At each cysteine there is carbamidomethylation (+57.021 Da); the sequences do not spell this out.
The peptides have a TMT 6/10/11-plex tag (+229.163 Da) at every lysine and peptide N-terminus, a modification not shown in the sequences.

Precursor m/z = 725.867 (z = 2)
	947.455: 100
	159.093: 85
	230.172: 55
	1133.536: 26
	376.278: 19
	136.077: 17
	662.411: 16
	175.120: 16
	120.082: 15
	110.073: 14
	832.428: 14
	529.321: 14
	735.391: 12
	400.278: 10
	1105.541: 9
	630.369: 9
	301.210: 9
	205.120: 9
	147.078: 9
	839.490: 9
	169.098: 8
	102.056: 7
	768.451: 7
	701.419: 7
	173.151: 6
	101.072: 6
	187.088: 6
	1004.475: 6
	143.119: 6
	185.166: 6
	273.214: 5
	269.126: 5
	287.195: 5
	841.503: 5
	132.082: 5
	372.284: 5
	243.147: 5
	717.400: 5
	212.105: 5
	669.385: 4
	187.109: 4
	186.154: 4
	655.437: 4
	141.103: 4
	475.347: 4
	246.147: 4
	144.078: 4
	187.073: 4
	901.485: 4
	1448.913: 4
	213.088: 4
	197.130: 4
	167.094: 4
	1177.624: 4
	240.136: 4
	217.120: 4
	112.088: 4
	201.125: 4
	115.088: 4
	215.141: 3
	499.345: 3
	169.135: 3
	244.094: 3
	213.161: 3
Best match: GIETSDDWIVS, 99%
Formula: C61[13C]4H100N13[15N]O23
Calculated mass: 1449.7190 Da
Bond coverage: 9 of 10
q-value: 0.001
Organism: Cupriavidus necator
Neutral mass: 1449.719 Da
Cleavage: one end was not made by the enzyme
Residues whose order the peaks leave open: V10-S11
Assigned peaks: 102.056 (immonium E), 159.093 (immonium W), 185.166 (IV-CO internal), 187.109 (y2-H2O), 205.120 (y2), 213.161 (IV internal), 230.172 (cleaved tag), 287.195 (b1), 372.284 (a2), 400.278 (b2), 529.321 (b3), 630.369 (b4), 717.400 (b5), 832.428 (b6), 947.455 (b7), 1105.541 (a8), 1133.536 (b8)

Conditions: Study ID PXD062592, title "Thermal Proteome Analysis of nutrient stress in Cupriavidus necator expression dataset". The sample was obtained from Cupriavidus necator H16. Experimental condition: strain: H16; material: cells. Proteolysis: trypsin. MS used: Q Exactive. The peak lists were processed by MaxQuant, which moves fragments of known charge to their 1+ m/z.